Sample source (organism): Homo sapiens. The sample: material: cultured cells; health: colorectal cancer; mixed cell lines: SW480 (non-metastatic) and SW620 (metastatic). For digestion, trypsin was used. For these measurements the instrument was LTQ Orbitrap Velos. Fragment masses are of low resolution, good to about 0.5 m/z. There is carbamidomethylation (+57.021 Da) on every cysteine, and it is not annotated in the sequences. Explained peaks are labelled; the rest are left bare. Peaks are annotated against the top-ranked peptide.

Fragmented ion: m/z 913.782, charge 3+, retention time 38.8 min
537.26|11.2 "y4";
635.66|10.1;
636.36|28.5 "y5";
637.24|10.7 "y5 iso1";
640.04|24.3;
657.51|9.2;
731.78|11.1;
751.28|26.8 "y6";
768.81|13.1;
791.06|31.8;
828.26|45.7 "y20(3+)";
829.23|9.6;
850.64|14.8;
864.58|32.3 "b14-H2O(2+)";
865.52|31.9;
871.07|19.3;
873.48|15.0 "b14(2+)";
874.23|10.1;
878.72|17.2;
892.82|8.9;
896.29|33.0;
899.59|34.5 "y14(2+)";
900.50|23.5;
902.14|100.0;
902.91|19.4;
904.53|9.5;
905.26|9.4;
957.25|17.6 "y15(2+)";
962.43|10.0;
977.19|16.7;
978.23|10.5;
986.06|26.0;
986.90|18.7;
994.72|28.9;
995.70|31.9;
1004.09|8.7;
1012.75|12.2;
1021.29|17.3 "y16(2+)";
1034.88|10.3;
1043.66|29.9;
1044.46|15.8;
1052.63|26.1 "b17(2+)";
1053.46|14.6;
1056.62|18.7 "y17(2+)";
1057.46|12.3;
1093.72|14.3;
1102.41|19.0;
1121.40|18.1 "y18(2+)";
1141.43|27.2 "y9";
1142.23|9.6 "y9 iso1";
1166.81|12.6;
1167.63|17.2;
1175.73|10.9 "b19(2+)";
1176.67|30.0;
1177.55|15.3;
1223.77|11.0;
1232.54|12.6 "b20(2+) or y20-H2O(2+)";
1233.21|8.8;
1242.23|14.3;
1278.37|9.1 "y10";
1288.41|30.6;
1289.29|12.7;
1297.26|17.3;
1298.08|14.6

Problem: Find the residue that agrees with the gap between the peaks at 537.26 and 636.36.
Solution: Taking the difference yields 99.10, in agreement with valine (V), residue mass 99.07.

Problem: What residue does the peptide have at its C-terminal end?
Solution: Lysine (K).

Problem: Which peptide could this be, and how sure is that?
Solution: EKIQEAKDVYKEHFQDDVFNEK, probability 99%

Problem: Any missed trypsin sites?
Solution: 3, on the C-terminal side of K2, K7 and K11.

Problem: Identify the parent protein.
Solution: Nicotinamide phosphoribosyltransferase (NAMPT, P43490), residues 78 to 99.

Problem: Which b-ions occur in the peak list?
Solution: b14, b17 and b19.